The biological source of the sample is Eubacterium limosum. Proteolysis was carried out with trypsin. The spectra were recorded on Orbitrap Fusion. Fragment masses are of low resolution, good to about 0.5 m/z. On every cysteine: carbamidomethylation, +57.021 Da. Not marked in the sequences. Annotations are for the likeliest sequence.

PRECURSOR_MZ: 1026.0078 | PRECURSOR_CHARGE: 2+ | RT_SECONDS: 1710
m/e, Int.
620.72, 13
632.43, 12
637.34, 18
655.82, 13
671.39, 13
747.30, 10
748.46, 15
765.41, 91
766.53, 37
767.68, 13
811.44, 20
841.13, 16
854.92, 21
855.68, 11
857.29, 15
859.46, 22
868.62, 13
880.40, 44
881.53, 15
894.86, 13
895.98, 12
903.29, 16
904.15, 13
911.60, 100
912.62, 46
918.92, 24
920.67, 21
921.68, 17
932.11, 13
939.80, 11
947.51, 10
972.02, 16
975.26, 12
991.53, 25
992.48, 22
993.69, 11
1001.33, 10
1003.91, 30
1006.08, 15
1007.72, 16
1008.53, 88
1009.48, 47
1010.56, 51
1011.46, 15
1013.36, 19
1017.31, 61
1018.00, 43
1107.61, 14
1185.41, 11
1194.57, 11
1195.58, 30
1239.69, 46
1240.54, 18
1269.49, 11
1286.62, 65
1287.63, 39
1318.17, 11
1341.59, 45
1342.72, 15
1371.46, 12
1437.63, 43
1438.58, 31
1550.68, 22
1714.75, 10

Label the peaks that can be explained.
637.34 y5+
765.41 y6+
880.40 y7+
1008.53 y8+
1107.61 y9+
1194.57 y10+
1437.63 y12+
1550.68 y13+
811.44 y14++
854.92 y15++
911.60 y16++
1286.62 b12+
1269.49 b12-NH3+
1017.31 p-H2O++
766.53 y6+ M+1
881.53 y7+ M+1
1009.48 y8+ M+1
1287.63 b12+ M+1
1438.58 y12+ M+1

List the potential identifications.
NDLSALNESVKDQGIEYR (almost certain, 99%)

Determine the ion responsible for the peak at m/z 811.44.
Ion y14++ is the peak at m/z 811.44: the last 14 residues (ALNESVKDQGIEYR), charge 2+.

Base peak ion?
The annotation at m/z 911.60 is y16++, which stands for the last 16 residues (LSALNESVKDQGIEYR), charge 2+.

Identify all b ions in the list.
b12.

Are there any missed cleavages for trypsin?
The peptide has 1, after K11.